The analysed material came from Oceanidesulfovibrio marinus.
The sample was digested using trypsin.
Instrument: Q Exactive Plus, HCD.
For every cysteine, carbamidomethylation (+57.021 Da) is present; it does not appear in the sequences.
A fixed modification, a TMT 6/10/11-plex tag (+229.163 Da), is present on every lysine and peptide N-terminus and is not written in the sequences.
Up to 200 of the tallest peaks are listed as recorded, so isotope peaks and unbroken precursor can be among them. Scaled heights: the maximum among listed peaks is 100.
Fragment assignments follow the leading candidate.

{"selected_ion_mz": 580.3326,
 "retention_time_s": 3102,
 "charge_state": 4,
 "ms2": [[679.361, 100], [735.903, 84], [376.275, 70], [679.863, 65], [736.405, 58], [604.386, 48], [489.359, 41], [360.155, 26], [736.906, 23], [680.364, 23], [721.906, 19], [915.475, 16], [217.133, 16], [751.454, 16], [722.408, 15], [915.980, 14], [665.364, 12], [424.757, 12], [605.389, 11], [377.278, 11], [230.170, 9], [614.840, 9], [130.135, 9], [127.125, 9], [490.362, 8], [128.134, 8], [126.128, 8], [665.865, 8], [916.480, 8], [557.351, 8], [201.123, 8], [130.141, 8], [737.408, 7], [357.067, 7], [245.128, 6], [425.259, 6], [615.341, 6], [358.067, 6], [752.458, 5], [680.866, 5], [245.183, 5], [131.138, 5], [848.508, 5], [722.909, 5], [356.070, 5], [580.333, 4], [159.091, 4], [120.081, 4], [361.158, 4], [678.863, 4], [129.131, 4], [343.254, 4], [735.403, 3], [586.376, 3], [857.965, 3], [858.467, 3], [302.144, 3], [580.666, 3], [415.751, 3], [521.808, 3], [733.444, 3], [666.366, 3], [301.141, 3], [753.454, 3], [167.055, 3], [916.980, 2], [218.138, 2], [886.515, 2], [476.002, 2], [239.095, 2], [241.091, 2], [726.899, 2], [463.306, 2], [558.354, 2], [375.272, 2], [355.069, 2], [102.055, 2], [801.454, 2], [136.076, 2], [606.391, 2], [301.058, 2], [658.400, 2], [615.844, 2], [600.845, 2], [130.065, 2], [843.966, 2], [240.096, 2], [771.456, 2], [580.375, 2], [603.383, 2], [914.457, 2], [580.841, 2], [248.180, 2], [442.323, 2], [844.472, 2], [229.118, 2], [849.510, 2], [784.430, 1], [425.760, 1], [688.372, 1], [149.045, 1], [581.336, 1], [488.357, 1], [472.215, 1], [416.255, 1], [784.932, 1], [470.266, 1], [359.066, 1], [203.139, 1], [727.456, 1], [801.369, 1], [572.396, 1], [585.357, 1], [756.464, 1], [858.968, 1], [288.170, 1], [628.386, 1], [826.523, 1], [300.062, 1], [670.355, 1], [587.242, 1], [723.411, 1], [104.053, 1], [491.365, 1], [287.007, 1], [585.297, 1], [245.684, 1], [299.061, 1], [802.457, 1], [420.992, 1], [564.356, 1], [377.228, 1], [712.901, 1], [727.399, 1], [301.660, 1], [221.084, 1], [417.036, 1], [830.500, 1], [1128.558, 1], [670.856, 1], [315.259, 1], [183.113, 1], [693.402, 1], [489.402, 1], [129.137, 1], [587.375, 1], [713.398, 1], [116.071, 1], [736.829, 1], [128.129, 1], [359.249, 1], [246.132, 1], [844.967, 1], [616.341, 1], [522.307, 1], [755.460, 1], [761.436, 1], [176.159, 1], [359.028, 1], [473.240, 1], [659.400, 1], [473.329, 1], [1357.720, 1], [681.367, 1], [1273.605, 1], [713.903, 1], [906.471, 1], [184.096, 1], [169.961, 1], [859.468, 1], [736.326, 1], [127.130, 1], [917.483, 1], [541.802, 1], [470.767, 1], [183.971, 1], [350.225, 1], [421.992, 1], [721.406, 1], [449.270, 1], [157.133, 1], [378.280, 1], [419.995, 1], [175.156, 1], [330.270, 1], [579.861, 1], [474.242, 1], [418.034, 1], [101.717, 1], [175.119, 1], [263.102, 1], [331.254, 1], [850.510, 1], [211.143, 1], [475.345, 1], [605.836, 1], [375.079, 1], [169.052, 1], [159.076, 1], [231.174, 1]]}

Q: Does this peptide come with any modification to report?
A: The answer is no.

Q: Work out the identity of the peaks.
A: 376.275 -> y1; 489.359 -> y2; 245.183 -> y2^2; 604.386 -> y3; 751.454 -> y4; 848.508 -> y5; 424.757 -> y5^2; 343.254 -> b1; 442.323 -> b2; 557.351 -> b3; 658.400 -> b4; 886.515 -> b6; 521.808 -> b7^2; 614.840 -> b9^2; 1357.720 -> b10; 679.361 -> b10^2; 735.903 -> b11^2; 784.430 -> b12^2; 857.965 -> b13^2; 915.475 -> b14^2; 359.249 -> y1-NH3; 586.376 -> y3-H2O; 733.444 -> y4-H2O; 830.500 -> y5-H2O; 415.751 -> y5-H2O^2; 541.802 -> b8-NH3^2; 605.836 -> b9-H2O^2; 670.355 -> b10-H2O^2; 726.899 -> b11-H2O^2; 906.471 -> b14-H2O^2; 315.259 -> a1; 580.333 -> precursor^4; 201.123 -> int(LD-CO); 211.143 -> int(LP); 217.133 -> int(PF-CO); 229.118 -> int(LD); 245.128 -> int(PF); 263.102 -> int(FD); 360.155 -> int(PFD); 472.215 -> int(RGEE); 473.240 -> int(LPFD); 102.055 -> imm E; 120.081 -> imm F; 230.170 -> intact tag; 126.128 -> reporter; 127.125 -> reporter; 127.130 -> reporter; 128.129 -> reporter; 128.134 -> reporter; 129.131 -> reporter; 129.137 -> reporter; 130.135 -> reporter; 130.141 -> reporter; 131.138 -> reporter; 218.138 -> int(PF-CO)+i; 231.174 -> intact tag+i; 245.684 -> y2^2+i; 246.132 -> int(PF)+i; 361.158 -> int(PFD)+i; 377.278 -> y1+i; 378.280 -> y1+2i; 416.255 -> y5-H2O^2+i; 425.259 -> y5^2+i; 425.760 -> y5^2+2i; 490.362 -> y2+i; 491.365 -> y2+2i; 522.307 -> b7^2+i; 558.354 -> b3+i; 587.375 -> y3-H2O+i; 605.389 -> y3+i; 606.391 -> y3+2i; 615.341 -> b9^2+i; 615.844 -> b9^2+2i; 616.341 -> b9^2+3i; 659.400 -> b4+i; 670.856 -> b10-H2O^2+i; 679.863 -> b10^2+i; 680.364 -> b10^2+2i; 680.866 -> b10^2+3i; 727.399 -> b11-H2O^2+i; 736.405 -> b11^2+i; 736.906 -> b11^2+2i; 737.408 -> b11^2+3i; 752.458 -> y4+i; 784.932 -> b12^2+i; 849.510 -> y5+i; 850.510 -> y5+2i; 858.467 -> b13^2+i; 858.968 -> b13^2+2i; 859.468 -> b13^2+3i; 915.980 -> b14^2+i; 916.480 -> b14^2+2i; 916.980 -> b14^2+3i

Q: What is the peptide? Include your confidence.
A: LVDTLDRGEELPFDLK
How sure: almost certain, 99%

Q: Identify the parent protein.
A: Fe-S-containing hydro-lyase (DQK91_19505, A0A6P1ZCN0), residues 41 to 56.

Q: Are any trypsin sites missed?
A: 1 in total, after R7.

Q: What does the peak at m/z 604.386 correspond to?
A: That peak, m/z 604.386, is y3: the last 3 residues (DLK), charge 1+.